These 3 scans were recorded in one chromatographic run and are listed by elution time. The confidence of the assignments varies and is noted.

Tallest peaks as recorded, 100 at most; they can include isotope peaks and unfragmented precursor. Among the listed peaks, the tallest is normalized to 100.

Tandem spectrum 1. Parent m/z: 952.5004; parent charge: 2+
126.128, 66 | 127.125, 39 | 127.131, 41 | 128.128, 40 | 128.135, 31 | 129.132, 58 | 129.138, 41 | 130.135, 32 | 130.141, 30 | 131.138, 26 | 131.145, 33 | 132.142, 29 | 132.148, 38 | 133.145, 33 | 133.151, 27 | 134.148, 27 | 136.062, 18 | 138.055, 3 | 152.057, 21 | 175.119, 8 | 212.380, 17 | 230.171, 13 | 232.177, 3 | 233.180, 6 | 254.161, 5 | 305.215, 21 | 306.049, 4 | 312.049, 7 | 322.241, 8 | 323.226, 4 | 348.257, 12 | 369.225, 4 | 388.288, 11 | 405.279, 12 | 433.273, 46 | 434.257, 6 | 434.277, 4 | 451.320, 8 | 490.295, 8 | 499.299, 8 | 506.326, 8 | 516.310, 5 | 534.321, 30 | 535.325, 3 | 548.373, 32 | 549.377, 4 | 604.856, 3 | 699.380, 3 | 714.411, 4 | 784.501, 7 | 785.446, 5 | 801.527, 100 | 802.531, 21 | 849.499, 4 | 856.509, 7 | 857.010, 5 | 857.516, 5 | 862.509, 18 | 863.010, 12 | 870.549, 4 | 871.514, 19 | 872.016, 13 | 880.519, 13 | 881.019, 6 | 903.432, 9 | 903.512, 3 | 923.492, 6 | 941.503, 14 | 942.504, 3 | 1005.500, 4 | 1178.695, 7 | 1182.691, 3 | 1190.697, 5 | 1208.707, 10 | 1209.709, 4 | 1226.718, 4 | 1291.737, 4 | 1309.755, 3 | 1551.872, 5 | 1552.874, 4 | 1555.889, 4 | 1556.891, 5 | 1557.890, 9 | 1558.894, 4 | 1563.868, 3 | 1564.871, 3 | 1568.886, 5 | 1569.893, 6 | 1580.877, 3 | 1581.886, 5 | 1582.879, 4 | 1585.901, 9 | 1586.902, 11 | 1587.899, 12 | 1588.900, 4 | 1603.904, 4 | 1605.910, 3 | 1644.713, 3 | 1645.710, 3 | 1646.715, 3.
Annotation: 451.320 (y1), 548.373 (y2), 801.527 (y4), 433.273 (b1), 534.321 (b2), 784.501 (y4-NH3), 870.549 (y5-H3PO4), 516.310 (b2-H2O), 714.411 (b4-CH4SO), 785.446 (b5-CH4SO), 1005.500 (b7-H3PO4), 405.279 (a1), 506.326 (a2), 903.512 (p-H3PO4 2+), 305.215 (intact tag), 126.128 (reporter), 127.125 (reporter), 127.131 (reporter), 128.128 (reporter), 128.135 (reporter), 129.132 (reporter), 129.138 (reporter), 130.135 (reporter), 130.141 (reporter), 131.138 (reporter), 131.145 (reporter), 132.142 (reporter), 132.148 (reporter), 133.145 (reporter), 133.151 (reporter), 134.148 (reporter), 434.277 (b1 isotope), 535.325 (b2 isotope), 549.377 (y2 isotope), 802.531 (y4 isotope)
Match: (tmtpro)-QTPM(ox)ASS(ph)PRPK(tmtpro)
Conf.: very strong, 98%
Modifications: a TMTpro tag on the N-terminus, oxidation on M4, phosphorylation on S7 and a TMTpro tag on K11; Source protein: Heterochromatin protein 1-binding protein 3 (Hp1bp3, Q3TEA8); Species: Mus musculus

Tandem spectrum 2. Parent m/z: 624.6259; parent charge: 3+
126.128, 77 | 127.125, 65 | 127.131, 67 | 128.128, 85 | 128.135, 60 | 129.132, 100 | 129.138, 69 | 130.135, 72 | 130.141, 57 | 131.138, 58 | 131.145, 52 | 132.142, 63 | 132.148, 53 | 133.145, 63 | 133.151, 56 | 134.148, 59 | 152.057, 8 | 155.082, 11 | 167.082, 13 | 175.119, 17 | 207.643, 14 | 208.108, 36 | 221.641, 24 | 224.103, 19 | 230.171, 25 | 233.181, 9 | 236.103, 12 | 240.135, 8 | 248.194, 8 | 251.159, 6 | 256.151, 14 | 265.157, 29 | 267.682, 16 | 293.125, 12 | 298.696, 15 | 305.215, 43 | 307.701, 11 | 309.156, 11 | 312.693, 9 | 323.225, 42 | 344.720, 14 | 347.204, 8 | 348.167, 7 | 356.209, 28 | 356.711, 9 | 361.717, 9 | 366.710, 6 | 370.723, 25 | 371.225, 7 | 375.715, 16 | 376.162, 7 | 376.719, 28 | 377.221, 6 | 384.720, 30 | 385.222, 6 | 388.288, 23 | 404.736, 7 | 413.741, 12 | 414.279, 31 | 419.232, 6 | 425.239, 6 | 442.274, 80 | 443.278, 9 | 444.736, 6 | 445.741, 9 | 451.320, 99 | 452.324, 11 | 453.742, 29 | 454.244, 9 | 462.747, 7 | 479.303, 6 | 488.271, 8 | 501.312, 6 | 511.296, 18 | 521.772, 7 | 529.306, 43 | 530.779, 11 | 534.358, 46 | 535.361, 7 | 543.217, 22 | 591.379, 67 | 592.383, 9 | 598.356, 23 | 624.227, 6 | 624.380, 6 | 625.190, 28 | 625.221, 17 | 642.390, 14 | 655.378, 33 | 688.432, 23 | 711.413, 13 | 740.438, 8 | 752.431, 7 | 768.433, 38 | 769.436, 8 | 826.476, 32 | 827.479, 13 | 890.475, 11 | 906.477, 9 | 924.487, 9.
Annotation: 451.320 (y1), 598.356 (y2), 655.378 (y3), 752.431 (y4), 376.719 (y4 2+), 442.274 (b1), 221.641 (b1 2+), 529.306 (b2), 265.157 (b2 2+), 642.390 (b3), 534.358 (y2-CH4SO), 591.379 (y3-CH4SO), 688.432 (y4-CH4SO), 344.720 (y4-CH4SO 2+), 511.296 (b2-H2O), 256.151 (b2-H2O 2+), 312.693 (b3-H2O 2+), 711.413 (b4-H3PO4), 356.209 (b4-H3PO4 2+), 768.433 (b5-H3PO4), 384.720 (b5-H3PO4 2+), 414.279 (a1), 501.312 (a2), 305.215 (intact tag), 126.128 (reporter), 127.125 (reporter), 127.131 (reporter), 128.128 (reporter), 128.135 (reporter), 129.132 (reporter), 129.138 (reporter), 130.135 (reporter), 130.141 (reporter), 131.138 (reporter), 131.145 (reporter), 132.142 (reporter), 132.148 (reporter), 133.145 (reporter), 133.151 (reporter), 134.148 (reporter), 356.711 (b4-H3PO4 2+ isotope), 377.221 (y4 2+ isotope), 385.222 (b5-H3PO4 2+ isotope), 443.278 (b1 isotope), 452.324 (y1 isotope), 535.361 (y2-CH4SO isotope), 592.383 (y3-CH4SO isotope), 769.436 (b5-H3PO4 isotope)
Match: (tmtpro)-HSLS(ph)GSS(ph)PGM(ox)K(tmtpro)
Conf.: moderate, 80%
Could also be: (tmtpro)-HSLS(ph)GS(ph)SPGM(ox)K(tmtpro) - very weak, 20%
Source protein: Serine/arginine repetitive matrix protein 2 (Srrm2, Q8BTI8); Species: Mus musculus

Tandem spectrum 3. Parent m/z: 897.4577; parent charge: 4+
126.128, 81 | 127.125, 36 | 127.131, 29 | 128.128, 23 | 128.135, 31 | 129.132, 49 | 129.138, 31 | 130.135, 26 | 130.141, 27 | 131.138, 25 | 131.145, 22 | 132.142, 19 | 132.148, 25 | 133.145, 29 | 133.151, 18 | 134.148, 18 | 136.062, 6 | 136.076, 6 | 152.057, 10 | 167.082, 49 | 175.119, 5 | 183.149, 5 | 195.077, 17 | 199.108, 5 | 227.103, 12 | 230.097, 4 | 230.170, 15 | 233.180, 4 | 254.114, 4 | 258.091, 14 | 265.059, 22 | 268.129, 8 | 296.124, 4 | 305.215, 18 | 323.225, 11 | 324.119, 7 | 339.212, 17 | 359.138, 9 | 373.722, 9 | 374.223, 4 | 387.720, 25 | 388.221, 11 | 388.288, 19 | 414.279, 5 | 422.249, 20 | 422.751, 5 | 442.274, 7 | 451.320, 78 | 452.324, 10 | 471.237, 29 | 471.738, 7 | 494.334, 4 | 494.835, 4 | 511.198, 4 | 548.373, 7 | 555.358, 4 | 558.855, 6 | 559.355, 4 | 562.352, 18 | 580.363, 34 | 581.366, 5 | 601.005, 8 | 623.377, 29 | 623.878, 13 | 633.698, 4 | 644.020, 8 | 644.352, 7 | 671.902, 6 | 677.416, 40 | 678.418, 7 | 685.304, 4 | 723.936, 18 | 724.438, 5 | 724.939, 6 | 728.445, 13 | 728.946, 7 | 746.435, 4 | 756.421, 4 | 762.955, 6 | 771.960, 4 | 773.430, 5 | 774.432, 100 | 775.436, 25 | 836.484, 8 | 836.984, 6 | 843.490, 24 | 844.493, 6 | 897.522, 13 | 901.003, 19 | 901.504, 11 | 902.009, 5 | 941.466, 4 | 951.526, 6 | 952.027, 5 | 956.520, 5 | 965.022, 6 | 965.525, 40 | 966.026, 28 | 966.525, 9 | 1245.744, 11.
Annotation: 451.320 (y1), 580.363 (y2), 677.416 (y3), 339.212 (y3 2+), 941.466 (y5), 471.237 (y5 2+), 442.274 (b1), 555.358 (b2), 494.334 (b3 2+), 558.855 (b4 2+), 1245.744 (b5), 623.377 (b5 2+), 671.902 (b6 2+), 728.445 (b7 2+), 771.960 (b8 2+), 836.484 (b9 2+), 901.003 (b10 2+), 601.005 (b10 3+), 965.525 (b11 2+), 644.020 (b11 3+), 562.352 (y2-H2O), 746.435 (y4-H3PO4), 373.722 (y4-H3PO4 2+), 843.490 (y5-H3PO4), 422.249 (y5-H3PO4 2+), 762.955 (b8-H2O 2+), 956.520 (b11-H2O 2+), 414.279 (a1), 199.108 (int(EP-CO)), 227.103 (int(EP)), 230.097 (int(PC(cam)-CO)), 258.091 (int(PC(cam))), 265.059 (int(PS(ph))), 359.138 (int(PC(cam)T)), 685.304 (int(PLSEEE)), 305.215 (intact tag), 126.128 (reporter), 127.125 (reporter), 127.131 (reporter), 128.128 (reporter), 128.135 (reporter), 129.132 (reporter), 129.138 (reporter), 130.135 (reporter), 130.141 (reporter), 131.138 (reporter), 131.145 (reporter), 132.142 (reporter), 132.148 (reporter), 133.145 (reporter), 133.151 (reporter), 134.148 (reporter), 374.223 (y4-H3PO4 2+ isotope), 422.751 (y5-H3PO4 2+ isotope), 452.324 (y1 isotope), 471.738 (y5 2+ isotope), 494.835 (b3 2+ isotope), 559.355 (b4 2+ isotope), 581.366 (y2 isotope), 623.878 (b5 2+ isotope), 644.352 (b11 3+ isotope), 678.418 (y3 isotope), 728.946 (b7 2+ isotope), 836.984 (b9 2+ isotope), 844.493 (y5-H3PO4 isotope), 901.504 (b10 2+ isotope), 902.009 (b10 2+ 2nd isotope), 966.026 (b11 2+ isotope), 966.525 (b11 2+ 2nd isotope)
Match: (tmtpro)-HIK(tmtpro)EEPLSEEEPC(cam)TSTAVPS(ph)PEK(tmtpro)
Conf.: very strong, 99%
Modifications: a TMTpro tag on the N-terminus, a TMTpro tag on K3, carbamidomethylation on C13, phosphorylation on S20 and a TMTpro tag on K23; Source protein: Nucleolar protein 58 (Nop58, Q6DFW4); Species: Mus musculus

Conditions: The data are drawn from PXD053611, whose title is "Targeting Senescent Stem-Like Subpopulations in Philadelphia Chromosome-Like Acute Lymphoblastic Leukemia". The origin of the sample is Mus musculus. Experimental condition: run type: fraction series; material: leukemia cells from xenograft; health: CRLF2-rearranged Ph-like B-cell acute lymphoblastic leukemia; treatment: ruxolitinib in vivo; extract: TiO2 phosphopeptide enrichment; mixed channels: ruxolitinib 0, 3, 7, 28, 56 days in two xenograft models; fraction: 10. Peptides were produced with trypsin as the protease. For these measurements the instrument was Q Exactive HF and fragmentation was done by HCD.